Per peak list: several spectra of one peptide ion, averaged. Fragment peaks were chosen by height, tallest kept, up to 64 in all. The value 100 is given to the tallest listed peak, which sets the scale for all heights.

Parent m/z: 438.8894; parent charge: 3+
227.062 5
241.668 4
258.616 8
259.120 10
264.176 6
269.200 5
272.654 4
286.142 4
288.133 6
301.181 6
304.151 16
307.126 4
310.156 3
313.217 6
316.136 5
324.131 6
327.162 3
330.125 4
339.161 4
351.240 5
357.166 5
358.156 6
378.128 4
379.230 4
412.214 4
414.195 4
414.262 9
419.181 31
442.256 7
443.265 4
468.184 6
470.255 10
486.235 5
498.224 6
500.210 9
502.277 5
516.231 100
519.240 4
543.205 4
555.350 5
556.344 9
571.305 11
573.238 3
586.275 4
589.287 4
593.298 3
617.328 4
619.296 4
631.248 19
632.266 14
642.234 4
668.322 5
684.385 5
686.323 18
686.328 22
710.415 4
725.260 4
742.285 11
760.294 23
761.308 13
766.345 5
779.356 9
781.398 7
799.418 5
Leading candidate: IKEAIEDPDER (confidence 0.99)
Mods: none; Chemical formula: C55H91N15O22; Cleavages seen: 6 of 10; Residues the ladder does not order: I1-A4, E10-R11
Annotation: {"258.616": "y4++", "286.142": "y2-H2O", "304.151": "y2", "307.126": "y5-H2O++", "316.136": "y5++", "358.156": "internal IED", "414.262": "a4", "419.181": "y3", "442.256": "b4", "443.265": "b4 M+1", "498.224": "y4-H2O", "516.231": "y4", "555.350": "b5", "631.248": "y5", "684.385": "b6", "742.285": "y6-H2O", "760.294": "y6", "761.308": "y6 M+1", "781.398": "b7-H2O", "799.418": "b7"}

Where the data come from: Derived from Zea mays. For these spectra the fragmentation method was CID.